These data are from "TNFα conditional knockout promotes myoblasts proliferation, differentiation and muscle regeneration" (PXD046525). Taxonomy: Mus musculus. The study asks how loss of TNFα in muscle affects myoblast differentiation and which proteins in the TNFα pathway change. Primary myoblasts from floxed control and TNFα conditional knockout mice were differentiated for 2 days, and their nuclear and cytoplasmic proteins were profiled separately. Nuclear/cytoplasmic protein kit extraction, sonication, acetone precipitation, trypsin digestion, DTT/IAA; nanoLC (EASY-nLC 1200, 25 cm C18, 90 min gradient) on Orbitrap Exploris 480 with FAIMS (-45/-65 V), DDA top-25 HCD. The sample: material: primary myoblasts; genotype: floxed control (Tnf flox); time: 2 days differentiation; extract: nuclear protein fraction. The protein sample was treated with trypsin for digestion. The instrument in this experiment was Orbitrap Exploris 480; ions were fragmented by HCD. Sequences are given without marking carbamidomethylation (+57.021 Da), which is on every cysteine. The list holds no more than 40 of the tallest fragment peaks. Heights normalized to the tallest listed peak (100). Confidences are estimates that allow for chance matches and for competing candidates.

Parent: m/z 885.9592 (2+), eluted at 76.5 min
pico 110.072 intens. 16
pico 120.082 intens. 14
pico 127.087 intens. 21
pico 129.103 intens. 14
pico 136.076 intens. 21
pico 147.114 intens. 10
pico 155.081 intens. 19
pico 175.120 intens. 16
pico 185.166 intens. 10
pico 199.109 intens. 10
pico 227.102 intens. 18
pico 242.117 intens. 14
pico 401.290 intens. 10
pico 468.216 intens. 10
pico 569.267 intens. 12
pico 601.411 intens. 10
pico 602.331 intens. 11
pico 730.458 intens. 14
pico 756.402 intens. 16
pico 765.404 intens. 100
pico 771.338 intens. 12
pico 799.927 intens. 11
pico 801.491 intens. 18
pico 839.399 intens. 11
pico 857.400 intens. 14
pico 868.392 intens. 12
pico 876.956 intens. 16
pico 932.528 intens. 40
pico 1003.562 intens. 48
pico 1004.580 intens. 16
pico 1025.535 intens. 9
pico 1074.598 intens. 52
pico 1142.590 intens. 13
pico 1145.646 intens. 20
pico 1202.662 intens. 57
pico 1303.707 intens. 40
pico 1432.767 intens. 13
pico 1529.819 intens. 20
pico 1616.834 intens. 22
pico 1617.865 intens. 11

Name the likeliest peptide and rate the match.
1. GPSPETGAAAMAESIIIR	almost certain

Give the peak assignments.
a2: 127.087
b2: 155.081
y1: 175.120
b3: 242.117
y3: 401.290
b5: 468.216
b6: 569.267
y5: 601.411
y6: 730.458
y15-18^2: 756.402
y15^2: 765.404
y16-18^2: 799.927
y7: 801.491
b10: 839.399
parent-18^2: 876.956
y8: 932.528
y9: 1003.562
y10: 1074.598
y11: 1145.646
y12: 1202.662
y13: 1303.707
y14: 1432.767
y15: 1529.819
y16: 1616.834

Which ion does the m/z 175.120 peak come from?
m/z 175.120 is due to y1, that is, the last residue (R), charge 1+.

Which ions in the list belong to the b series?
b2, b3, b5, b6 and b10.